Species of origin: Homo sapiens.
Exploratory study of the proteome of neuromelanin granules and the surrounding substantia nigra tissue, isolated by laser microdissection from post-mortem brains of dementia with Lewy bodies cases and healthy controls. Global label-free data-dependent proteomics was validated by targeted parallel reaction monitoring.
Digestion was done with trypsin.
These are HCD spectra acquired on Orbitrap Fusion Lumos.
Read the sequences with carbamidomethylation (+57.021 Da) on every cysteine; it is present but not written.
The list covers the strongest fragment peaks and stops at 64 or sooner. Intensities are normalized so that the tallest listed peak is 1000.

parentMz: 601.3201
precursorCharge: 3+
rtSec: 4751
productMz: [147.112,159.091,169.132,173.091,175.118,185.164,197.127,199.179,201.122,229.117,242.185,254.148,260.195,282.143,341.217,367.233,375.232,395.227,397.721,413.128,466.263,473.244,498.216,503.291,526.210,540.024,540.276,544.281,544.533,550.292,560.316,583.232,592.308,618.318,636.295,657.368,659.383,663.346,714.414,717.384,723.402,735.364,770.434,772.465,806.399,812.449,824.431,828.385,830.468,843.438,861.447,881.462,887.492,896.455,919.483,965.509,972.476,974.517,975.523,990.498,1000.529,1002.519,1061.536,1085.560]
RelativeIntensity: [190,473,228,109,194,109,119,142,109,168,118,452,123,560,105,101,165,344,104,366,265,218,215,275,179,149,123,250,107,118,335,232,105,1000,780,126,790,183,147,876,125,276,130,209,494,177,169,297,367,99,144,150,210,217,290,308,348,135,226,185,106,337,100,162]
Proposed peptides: no confident match
Neutral mass: 1800.938 Da